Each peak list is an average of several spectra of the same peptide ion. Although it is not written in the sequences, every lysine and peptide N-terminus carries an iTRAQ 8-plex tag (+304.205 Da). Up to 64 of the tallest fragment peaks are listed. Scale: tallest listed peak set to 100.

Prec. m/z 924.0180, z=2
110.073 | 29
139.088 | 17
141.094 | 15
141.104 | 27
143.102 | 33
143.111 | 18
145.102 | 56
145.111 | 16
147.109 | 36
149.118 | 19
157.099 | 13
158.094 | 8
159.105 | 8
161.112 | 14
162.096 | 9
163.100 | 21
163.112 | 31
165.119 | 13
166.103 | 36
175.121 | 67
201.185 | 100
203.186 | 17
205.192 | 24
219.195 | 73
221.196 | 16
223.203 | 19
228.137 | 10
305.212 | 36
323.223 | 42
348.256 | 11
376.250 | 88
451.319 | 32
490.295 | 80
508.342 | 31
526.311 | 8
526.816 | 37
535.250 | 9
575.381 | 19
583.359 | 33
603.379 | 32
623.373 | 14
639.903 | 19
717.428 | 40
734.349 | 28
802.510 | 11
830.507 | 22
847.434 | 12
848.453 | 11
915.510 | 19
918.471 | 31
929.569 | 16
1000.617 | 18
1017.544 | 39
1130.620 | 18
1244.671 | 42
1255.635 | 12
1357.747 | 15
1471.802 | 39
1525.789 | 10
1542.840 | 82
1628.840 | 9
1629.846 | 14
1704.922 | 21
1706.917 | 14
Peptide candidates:
  ANINIVAIAQGSSER	0.99
PTMs: only the fixed ones | Bond coverage: 10 of 14 | Stretches of unproven order: A9-Q10, G11-E14
Peaks accounted for:
158.094,y1-NH3+
175.121,y1+
305.212,cleaved tag
348.256,a1+
376.250,b1+
490.295,b2+
535.250,y5+
575.381,a3+
603.379,b3+
717.428,b4+
734.349,y7+
802.510,a5+
830.507,b5+
847.434,y8+
915.510,precursor-NH3++
918.471,y9+
929.569,b6+
1000.617,b7+
1017.544,y10+
1130.620,y11+
1244.671,y12+
1357.747,y13+
1471.802,y14+

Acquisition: The origin of the sample is Escherichia coli. Ion dissociation was performed by HCD.